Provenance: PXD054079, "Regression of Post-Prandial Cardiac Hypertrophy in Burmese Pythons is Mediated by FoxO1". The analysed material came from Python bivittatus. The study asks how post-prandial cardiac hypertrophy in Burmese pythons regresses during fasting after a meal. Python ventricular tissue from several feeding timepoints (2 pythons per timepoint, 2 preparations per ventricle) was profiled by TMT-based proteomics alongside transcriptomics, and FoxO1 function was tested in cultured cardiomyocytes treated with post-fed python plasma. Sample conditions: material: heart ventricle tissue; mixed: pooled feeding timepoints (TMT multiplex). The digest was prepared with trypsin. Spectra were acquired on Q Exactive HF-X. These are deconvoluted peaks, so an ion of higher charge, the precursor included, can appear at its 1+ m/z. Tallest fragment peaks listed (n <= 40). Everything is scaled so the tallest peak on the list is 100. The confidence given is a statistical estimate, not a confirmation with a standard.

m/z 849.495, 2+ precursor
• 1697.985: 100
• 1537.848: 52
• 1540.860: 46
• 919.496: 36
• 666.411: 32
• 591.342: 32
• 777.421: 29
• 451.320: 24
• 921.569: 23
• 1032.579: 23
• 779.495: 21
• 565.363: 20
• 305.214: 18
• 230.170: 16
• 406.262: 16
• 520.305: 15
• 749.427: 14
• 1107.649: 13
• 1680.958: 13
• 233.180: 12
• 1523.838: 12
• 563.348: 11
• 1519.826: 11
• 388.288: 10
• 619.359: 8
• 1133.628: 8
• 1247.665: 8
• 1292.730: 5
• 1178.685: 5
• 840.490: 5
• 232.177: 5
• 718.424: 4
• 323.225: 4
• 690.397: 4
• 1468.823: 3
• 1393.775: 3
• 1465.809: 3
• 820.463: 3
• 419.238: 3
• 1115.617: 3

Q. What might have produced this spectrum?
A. (+304.21)-TNAWAALTNK(+304.21)
Confidence: 0.99

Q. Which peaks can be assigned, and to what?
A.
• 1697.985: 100 p
• 1537.848: 52 unknown
• 1540.860: 46 unknown
• 919.496: 36 b6
• 666.411: 32 y3
• 591.342: 32 b3
• 777.421: 29 b4
• 451.320: 24 y1
• 921.569: 23 y6
• 1032.579: 23 b7
• 779.495: 21 y4
• 565.363: 20 y2
• 305.214: 18 cleaved tag
• 230.170: 16 unknown
• 406.262: 16 b1
• 520.305: 15 b2
• 749.427: 14 a4
• 1107.649: 13 y7
• 1680.958: 13 unknown
• 233.180: 12 unknown
• 1523.838: 12 unknown
• 563.348: 11 a3
• 1519.826: 11 unknown
• 388.288: 10 unknown
• 619.359: 8 unknown
• 1133.628: 8 b8
• 1247.665: 8 b9
• 1292.730: 5 y9
• 1178.685: 5 y8
• 840.490: 5 p-H2O 2+
• 232.177: 5 unknown
• 718.424: 4 unknown
• 323.225: 4 unknown
• 690.397: 4 unknown
• 1468.823: 3 unknown
• 1393.775: 3 unknown
• 1465.809: 3 unknown
• 820.463: 3 unknown
• 419.238: 3 unknown
• 1115.617: 3 b8-H2O

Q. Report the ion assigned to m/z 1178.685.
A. mz=1178.685; ion=y8; description=the last 8 residues (AWAALTNK), charge 1+

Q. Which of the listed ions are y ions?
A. y1, y2, y3, y4, y6, y7, y8 and y9.

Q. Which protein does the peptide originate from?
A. Lactadherin isoform X1 (MFGE8, A0A9F2WCP1), residues 360 to 369.